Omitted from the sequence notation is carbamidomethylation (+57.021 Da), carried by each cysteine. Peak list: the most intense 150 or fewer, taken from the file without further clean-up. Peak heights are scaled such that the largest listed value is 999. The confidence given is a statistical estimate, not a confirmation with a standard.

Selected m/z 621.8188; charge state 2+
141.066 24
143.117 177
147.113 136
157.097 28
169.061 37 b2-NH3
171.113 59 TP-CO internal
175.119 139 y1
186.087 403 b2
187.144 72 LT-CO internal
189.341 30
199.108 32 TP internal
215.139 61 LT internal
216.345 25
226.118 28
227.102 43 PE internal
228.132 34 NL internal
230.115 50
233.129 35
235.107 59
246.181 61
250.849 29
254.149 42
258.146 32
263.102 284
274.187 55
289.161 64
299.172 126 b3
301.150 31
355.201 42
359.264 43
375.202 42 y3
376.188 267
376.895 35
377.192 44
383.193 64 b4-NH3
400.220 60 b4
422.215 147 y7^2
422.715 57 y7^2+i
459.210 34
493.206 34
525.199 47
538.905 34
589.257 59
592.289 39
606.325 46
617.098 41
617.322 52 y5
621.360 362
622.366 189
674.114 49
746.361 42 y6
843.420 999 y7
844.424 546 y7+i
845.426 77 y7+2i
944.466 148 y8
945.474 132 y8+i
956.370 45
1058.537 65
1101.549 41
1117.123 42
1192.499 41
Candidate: ANLTPELEAER (prob. 99%)
Formula: C52H87N15O20 | Calculated monoisotopic mass: 1241.6252 Da | Bond coverage: 7 of 10 | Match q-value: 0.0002 | Precursor neutral mass: 1241.623 Da | Order not shown by the fragments: A1-N2, L7-E8, A9-E10

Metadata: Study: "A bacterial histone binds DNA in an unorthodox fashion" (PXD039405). Sample details: organism: Bdellovibrio bacteriovorus; material: cells; extract: whole cell extract; method: Q Exactive, HCD, 120 min gradient. The peptides result from digestion with trypsin. Fragmented using HCD.